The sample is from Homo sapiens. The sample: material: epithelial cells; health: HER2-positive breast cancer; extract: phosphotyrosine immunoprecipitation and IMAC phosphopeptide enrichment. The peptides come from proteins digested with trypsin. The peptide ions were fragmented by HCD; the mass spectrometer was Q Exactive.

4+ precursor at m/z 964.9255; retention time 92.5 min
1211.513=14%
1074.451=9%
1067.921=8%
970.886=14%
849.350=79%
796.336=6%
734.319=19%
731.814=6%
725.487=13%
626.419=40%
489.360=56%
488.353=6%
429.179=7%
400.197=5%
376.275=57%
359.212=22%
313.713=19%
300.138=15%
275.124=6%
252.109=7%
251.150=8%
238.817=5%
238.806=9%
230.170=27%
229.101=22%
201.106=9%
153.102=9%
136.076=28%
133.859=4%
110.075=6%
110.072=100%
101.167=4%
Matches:
  [+229.1629]-EMEDDPAGHHNEYEGIPMAEEY[+79.9663]DYVHLK[+229.1629], 0.60
  [+229.1629]-EMEDDPAGHHNEYEGIPMAEEYDY[+79.9663]VHLK[+229.1629], 0.20
  [+229.1629]-EMEDDPAGHHNEY[+79.9663]EGIPMAEEYDYVHLK[+229.1629], 0.10
The site of the modification is ambiguous.
Protein match: Embryonal Fyn-associated substrate (EFS, O43281); Organism: Homo sapiens
Peak assignments (top candidate): 110.072 -> immonium H; 136.076 -> immonium Y; 201.106 -> int PM-CO; 229.101 -> int PM; 230.170 -> intact tag; 251.150 -> int HL; 252.109 -> int HN; 275.124 -> int HH; 300.138 -> int PMA; 313.713 -> y3^2; 359.212 -> b1; 376.275 -> y1; 400.197 -> int YVH; 429.179 -> int PMAE; 489.360 -> y2; 626.419 -> y3; 725.487 -> y4; 731.814 -> b11^2; 734.319 -> b4; 796.336 -> b12^2; 849.350 -> b5; 1074.451 -> b8; 1211.513 -> b9